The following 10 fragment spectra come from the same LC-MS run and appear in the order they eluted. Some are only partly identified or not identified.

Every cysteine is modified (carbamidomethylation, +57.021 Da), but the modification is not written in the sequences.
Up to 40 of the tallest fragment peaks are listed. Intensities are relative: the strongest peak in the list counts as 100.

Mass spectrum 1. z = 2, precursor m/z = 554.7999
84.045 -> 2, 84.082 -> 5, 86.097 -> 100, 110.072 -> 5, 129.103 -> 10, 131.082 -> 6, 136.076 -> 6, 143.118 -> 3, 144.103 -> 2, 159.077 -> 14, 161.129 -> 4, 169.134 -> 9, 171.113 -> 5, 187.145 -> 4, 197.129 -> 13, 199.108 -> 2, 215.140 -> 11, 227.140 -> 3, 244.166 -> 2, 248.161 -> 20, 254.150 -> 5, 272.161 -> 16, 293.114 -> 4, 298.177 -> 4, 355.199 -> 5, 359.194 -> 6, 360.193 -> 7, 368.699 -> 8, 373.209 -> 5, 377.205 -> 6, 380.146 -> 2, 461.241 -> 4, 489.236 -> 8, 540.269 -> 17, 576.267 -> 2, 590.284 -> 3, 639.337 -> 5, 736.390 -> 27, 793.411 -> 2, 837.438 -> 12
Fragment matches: no ion series assigned
Leading candidate: no confident match
Measured neutral mass: 1107.585 Da

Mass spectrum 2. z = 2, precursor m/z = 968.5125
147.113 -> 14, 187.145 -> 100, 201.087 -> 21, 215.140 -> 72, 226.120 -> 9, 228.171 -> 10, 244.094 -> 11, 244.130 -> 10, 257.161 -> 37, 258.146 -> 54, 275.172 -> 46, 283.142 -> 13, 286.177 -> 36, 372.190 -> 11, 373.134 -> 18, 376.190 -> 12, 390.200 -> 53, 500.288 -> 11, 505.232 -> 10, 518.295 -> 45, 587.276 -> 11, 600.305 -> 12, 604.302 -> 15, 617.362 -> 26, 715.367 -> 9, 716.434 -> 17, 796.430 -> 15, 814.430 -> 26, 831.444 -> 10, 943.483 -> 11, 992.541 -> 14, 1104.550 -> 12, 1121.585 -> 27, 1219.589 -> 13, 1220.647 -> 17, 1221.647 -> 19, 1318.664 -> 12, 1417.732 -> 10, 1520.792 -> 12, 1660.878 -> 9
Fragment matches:
147.113,y1
187.145,a2
201.087,internal AE
215.140,b2
228.171,internal KV
244.094,internal DQ
244.130,internal DK
257.161,y2-H2O
258.146,y2-NH3
275.172,y2
286.177,b3
372.190,y3-H2O
373.134,internal AEGD
376.190,internal VEF
390.200,y3
500.288,y4-H2O
505.232,internal VEFE
518.295,y4
587.276,b6
617.362,y5
715.367,b7
716.434,y6
796.430,b8-H2O
814.430,b8
943.483,b9
992.541,y8
1104.550,y9-NH3
1121.585,y9
1219.589,b11
1220.647,y10
1221.647,y10+i
1318.664,b12
1417.732,b13
1520.792,y13
Leading candidate: TLAEGDKVEFEVVKDQK as its M+1 isotope (confidence 0.99)
Explained intensity: 92% | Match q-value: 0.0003 | Measured neutral mass: 1935.010 Da (M+1 peak) | Order taken from the database: T1-L2, G5-D6, F10-E11

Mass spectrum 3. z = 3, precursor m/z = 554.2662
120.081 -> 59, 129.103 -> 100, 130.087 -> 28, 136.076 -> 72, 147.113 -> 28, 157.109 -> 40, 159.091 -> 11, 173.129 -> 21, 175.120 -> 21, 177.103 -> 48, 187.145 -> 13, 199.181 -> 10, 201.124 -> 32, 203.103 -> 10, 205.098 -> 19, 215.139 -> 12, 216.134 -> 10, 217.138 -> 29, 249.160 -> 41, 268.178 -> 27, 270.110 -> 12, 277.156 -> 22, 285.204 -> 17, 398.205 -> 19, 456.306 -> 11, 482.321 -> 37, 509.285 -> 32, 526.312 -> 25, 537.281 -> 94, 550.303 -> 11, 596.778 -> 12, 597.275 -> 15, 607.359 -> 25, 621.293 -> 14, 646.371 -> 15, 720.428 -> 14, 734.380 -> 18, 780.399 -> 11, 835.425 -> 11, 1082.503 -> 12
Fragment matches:
120.081,imm F
129.103,y1-H2O
130.087,y1-NH3
147.113,y1
177.103,a2
205.098,b2
550.303,y5
596.778,y12-H2O^2
597.275,y12-NH3^2
780.399,y7
1082.503,y11
Leading candidate: GFMIQGGGMTEGMSKK as its M+2 isotope (confidence 0.90)
Explained intensity: 32% | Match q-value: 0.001 | Measured neutral mass: 1659.777 Da (M+2 peak) | Order taken from the database: G1-F2, M3-Q5, G6-M9, T10-E11, G12-K15

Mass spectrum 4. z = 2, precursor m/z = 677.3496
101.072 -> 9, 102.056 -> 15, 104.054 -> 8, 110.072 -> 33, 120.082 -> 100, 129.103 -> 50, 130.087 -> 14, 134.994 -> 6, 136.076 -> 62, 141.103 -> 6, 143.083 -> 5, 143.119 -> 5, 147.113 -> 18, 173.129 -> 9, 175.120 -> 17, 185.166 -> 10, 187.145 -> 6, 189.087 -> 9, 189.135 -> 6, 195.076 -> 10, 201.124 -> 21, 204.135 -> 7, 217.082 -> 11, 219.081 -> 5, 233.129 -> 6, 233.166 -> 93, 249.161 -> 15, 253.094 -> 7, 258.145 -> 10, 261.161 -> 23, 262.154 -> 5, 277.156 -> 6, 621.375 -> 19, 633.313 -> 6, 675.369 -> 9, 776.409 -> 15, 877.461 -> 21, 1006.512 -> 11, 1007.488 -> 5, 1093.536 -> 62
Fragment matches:
102.056,imm E
120.082,imm F
173.129,internal IS-CO
189.087,internal SE-CO
189.135,y1
201.124,internal IS
217.082,internal SE
233.166,a2
261.161,b2
675.369,y5
776.409,y6
877.461,y7
1006.512,y8
1093.536,y9
Leading candidate: FISETTCNLVR[+14.0157] (confidence 0.75); or something else (confidence 0.25)
Measured neutral mass: 1352.685 Da

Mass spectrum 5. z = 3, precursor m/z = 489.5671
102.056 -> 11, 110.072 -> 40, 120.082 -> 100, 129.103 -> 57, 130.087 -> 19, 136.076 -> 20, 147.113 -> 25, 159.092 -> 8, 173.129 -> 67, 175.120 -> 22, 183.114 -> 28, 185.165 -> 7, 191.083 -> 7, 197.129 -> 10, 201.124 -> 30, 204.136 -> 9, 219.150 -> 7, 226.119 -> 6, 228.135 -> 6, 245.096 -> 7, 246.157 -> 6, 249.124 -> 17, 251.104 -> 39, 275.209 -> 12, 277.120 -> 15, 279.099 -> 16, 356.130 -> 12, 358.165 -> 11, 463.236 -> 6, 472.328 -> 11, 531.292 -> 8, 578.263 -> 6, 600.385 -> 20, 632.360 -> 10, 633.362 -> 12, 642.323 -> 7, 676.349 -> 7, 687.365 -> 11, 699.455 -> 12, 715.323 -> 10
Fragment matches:
102.056,a1
110.072,imm H
120.082,imm F
129.103,y1-H2O
130.087,y1-NH3
147.113,y1
201.124,a2
358.165,y6^2
463.236,y4
578.263,y5
715.323,y6
Leading candidate: EVFEFVHDGMQK as its M+1 isotope (confidence 0.85); or something else (confidence 0.15)
Explained intensity: 43% | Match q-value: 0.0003 | Measured neutral mass: 1465.679 Da (M+1 peak) | Order taken from the database: E1-V6, G9-Q11

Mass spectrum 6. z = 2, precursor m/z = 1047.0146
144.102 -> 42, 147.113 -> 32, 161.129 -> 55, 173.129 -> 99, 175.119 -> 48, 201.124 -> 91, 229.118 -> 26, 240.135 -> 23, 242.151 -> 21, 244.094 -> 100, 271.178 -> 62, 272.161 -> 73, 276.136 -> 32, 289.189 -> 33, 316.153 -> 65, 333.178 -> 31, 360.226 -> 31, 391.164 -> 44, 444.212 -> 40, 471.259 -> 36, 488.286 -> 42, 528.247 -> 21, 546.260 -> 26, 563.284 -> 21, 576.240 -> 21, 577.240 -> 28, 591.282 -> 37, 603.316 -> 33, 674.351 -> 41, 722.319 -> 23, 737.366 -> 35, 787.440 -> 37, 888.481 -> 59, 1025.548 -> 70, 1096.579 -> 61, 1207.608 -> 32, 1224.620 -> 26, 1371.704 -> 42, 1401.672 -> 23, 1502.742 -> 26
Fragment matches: no ion series assigned
Leading candidate: unknown
Measured neutral mass: 2092.015 Da

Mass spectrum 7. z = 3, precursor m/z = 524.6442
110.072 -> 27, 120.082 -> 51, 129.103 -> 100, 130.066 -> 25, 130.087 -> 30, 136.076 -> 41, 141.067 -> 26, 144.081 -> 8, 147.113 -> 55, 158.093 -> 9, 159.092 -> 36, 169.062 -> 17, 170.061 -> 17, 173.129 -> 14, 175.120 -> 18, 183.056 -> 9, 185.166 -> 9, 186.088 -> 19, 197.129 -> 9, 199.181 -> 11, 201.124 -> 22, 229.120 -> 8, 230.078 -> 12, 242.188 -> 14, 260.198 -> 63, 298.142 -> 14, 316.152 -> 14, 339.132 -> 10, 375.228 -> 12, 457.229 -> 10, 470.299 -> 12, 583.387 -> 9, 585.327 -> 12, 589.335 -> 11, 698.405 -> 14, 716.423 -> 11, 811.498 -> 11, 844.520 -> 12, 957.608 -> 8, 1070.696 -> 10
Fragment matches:
129.103,y1-H2O
130.087,y1-NH3
147.113,y1
158.093,a2
169.062,b2-NH3
186.088,b2
242.188,y2-H2O
260.198,y2
298.142,internal DTV-H2O
316.152,internal DTV
375.228,y3
457.229,internal DLID
470.299,y4-H2O
583.387,y5-H2O
698.405,y6-H2O
716.423,y6
844.520,y7
957.608,y8
1070.696,y9
Leading candidate: ANDTVLLKDLIDIK as its M+1 isotope (confidence 0.99)
Explained intensity: 53% | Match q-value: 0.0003 | Measured neutral mass: 1570.911 Da (M+1 peak) | Order taken from the database: A1-N2, D3-V5, D9-I11

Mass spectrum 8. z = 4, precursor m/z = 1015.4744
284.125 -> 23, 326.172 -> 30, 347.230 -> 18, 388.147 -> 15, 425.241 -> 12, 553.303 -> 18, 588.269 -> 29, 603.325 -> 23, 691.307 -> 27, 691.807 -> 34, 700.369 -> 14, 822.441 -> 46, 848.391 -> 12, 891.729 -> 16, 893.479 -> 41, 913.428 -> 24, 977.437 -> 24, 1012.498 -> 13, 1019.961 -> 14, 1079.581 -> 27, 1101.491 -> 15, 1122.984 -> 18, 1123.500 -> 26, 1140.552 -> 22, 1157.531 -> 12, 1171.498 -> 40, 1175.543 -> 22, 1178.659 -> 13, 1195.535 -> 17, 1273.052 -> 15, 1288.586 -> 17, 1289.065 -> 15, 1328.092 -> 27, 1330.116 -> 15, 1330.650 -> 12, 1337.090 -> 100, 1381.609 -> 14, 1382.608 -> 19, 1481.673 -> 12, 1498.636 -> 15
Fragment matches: no ion series assigned
Leading candidate: none found
Measured neutral mass: 4057.868 Da

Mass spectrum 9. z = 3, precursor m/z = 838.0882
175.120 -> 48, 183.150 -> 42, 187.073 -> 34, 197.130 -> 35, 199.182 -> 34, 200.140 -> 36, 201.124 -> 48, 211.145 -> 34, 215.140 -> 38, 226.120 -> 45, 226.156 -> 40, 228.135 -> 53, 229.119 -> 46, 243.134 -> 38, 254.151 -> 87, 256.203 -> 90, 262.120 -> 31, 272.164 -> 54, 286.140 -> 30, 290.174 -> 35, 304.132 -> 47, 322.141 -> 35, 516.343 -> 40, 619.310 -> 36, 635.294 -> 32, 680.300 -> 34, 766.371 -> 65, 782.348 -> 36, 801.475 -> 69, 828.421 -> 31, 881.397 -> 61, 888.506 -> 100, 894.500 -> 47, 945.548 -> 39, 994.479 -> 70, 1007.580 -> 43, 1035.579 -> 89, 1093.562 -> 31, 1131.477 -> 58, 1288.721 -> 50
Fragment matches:
175.120,y1
619.310,y5
766.371,y6
828.421,b11
881.397,y7
994.479,y8
1093.562,y9
Leading candidate: GAGSGLTGGAVPVFGGMVLDFAQMNR as its M+3 isotope (confidence 0.90)
Explained intensity: 18% | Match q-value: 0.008 | Measured neutral mass: 2511.243 Da (M+3 peak) | Order taken from the database: G1-V11, P12-M17, A22-N25

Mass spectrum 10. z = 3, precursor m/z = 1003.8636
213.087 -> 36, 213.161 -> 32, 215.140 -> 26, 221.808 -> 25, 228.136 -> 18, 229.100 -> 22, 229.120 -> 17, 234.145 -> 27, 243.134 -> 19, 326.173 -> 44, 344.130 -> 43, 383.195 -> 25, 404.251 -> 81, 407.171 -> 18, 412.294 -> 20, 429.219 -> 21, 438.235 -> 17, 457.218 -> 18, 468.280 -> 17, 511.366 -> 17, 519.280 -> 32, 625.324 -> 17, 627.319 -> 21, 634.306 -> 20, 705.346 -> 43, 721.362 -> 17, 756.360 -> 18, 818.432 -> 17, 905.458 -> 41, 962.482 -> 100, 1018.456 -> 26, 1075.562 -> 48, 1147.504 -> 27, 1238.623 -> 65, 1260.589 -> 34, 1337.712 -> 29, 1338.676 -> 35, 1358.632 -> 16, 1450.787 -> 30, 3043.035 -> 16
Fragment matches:
213.087,internal PD
213.161,internal VI
215.140,internal LE-CO
229.100,b2
229.120,internal DL
234.145,y2
243.134,internal LE
326.173,internal PDL
344.130,b3
383.195,internal PDLG
404.251,y4
412.294,internal IKAV
429.219,a4
457.218,b4
519.280,y5
625.324,internal PDLGLE
627.319,b6
634.306,y6
705.346,y7
721.362,b13-H2O^2
756.360,b7
818.432,y8
905.458,y9
962.482,y10
1018.456,b9
1075.562,y11
1147.504,b10
1238.623,y12
1260.589,b11
1337.712,y13
1450.787,y14
Leading candidate: MPDLGLEFDEIKAVIVYLGSIADDGLSK as its M+1 isotope (confidence 0.99)
Explained intensity: 85% | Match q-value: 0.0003 | Measured neutral mass: 3008.569 Da (M+1 peak) | Order taken from the database: M1-P2, G5-L6, F8-D9, K12-V14, G25-L26, S27-K28

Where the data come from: Species listed for the study: Candidatus Kuenenia stuttgartensis and Candidatus Brocadia sapporoensis. Sample details: material: enrichment culture biomass. Digestion protease: trypsin. Instrument used: Q Exactive. Fragmentation used: HCD.